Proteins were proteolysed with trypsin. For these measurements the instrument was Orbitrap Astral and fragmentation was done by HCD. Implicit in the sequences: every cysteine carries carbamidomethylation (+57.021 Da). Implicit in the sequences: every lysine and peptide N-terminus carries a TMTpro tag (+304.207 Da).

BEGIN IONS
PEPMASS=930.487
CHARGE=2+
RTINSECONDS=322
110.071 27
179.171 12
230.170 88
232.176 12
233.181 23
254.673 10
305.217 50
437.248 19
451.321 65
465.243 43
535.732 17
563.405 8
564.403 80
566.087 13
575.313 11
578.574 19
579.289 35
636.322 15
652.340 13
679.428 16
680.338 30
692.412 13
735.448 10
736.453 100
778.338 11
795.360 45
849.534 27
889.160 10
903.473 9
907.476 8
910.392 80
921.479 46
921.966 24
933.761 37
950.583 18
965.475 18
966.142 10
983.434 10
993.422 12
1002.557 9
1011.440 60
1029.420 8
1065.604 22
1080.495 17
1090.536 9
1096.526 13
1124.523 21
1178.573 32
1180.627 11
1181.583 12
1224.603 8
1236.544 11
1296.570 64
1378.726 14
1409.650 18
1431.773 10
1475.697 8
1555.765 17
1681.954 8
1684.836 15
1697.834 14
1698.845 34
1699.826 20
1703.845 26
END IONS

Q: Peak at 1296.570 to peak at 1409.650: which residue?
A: The residue mass of leucine or isoleucine (L/I) is 113.084, which matches the gap of 113.080.

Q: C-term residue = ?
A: That is lysine (K).

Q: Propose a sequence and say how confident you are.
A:
1. CNTDDTIGDLK (prob. 99%)

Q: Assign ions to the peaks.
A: y1 451.321, y2 564.403, y3 679.428, y4 736.453, y5 849.534, y6 950.583, y7 1065.604, y8 1180.627, b1 465.243, b2 579.289, b3 680.338, b4 795.360, b5 910.392, b6 1011.440, b7 1124.523, b9 1296.570, b10 1409.650, y10-NH3 1378.726, b4-NH3 778.338, b6-H2O 993.422, a1 437.248, a3 652.340, a6 983.434, a7 1096.526, prec-H2O(2+) 921.479, prec-NH3(2+) 921.966, cleaved tag 305.217

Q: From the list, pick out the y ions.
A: y1, y2, y3, y4, y5, y6, y7 and y8.

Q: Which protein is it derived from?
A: Ubiquitin-like protein 5 (UBL5, Q9BZL1), residues 18 to 28.

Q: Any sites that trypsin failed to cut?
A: Missed cleavages: none.

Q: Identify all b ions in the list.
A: b1, b2, b3, b4, b5, b6, b7, b9 and b10.